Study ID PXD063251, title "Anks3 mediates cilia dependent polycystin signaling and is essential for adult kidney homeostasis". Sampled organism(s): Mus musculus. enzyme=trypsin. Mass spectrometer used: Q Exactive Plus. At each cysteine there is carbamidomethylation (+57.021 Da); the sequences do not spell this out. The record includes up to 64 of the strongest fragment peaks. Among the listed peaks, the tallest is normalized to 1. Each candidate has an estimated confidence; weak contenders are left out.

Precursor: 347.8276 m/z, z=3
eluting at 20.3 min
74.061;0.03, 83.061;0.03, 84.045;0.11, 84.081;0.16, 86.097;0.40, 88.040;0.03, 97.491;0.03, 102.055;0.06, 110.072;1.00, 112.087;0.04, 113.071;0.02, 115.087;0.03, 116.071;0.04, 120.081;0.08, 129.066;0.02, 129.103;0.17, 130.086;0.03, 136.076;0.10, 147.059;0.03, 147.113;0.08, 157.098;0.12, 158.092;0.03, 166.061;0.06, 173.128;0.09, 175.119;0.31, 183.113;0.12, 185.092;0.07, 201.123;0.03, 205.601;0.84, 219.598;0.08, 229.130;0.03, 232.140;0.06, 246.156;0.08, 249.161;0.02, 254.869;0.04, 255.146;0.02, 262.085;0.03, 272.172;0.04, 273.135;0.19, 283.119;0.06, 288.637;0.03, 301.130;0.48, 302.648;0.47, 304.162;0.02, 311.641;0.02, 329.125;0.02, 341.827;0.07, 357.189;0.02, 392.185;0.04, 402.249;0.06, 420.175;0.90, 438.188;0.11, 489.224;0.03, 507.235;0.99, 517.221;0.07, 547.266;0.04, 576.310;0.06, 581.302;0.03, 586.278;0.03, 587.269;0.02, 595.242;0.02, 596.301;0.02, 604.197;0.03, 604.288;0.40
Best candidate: HYHPTCAR, probability 99%
Modifications: only the fixed ones
Molecular formula: C44H64N16O12S
Theoretical neutral mass: 1040.4610 Da
Precursor mass error: -0.1 ppm
Matched intensity: 62%
Backbone bonds with an ion: 5 of 7
Residues the ladder does not order: H1-Y2, T5-C6
Fragment matches:
74.061;0.03 <Imm-T>, 83.061;0.03 <none>, 84.045;0.11 <none>, 84.081;0.16 <none>, 86.097;0.40 <none>, 88.040;0.03 <none>, 97.491;0.03 <none>, 102.055;0.06 <none>, 110.072;1.00 <Imm-H>, 112.087;0.04 <Imm-R-NH3>, 113.071;0.02 <none>, 115.087;0.03 <none>, 116.071;0.04 <none>, 120.081;0.08 <none>, 129.066;0.02 <none>, 129.103;0.17 <none>, 130.086;0.03 <none>, 136.076;0.10 <Imm-Y>, 147.059;0.03 <none>, 147.113;0.08 <none>, 157.098;0.12 <none>, 158.092;0.03 <y1-NH3>, 166.061;0.06 <none>, 173.128;0.09 <none>, 175.119;0.31 <y1>, 183.113;0.12 <none>, 185.092;0.07 <none>, 201.123;0.03 <none>, 205.601;0.84 <none>, 219.598;0.08 <b3 2+>, 229.130;0.03 <y2-NH3>, 232.140;0.06 <none>, 246.156;0.08 <y2>, 249.161;0.02 <none>, 254.869;0.04 <none>, 255.146;0.02 <none>, 262.085;0.03 <int(TC)>, 272.172;0.04 <none>, 273.135;0.19 <a2>, 283.119;0.06 <b2-H2O>, 288.637;0.03 <none>, 301.130;0.48 <b2>, 302.648;0.47 <y5 2+>, 304.162;0.02 <none>, 311.641;0.02 <none>, 329.125;0.02 <none>, 341.827;0.07 <prec-H2O 3+>, 357.189;0.02 <none>, 392.185;0.04 <none>, 402.249;0.06 <none>, 420.175;0.90 <b3-H2O>, 438.188;0.11 <b3>, 489.224;0.03 <y4-H2O>, 507.235;0.99 <y4>, 517.221;0.07 <none>, 547.266;0.04 <none>, 576.310;0.06 <none>, 581.302;0.03 <none>, 586.278;0.03 <y5-H2O>, 587.269;0.02 <none>, 595.242;0.02 <none>, 596.301;0.02 <none>, 604.197;0.03 <none>, 604.288;0.40 <y5>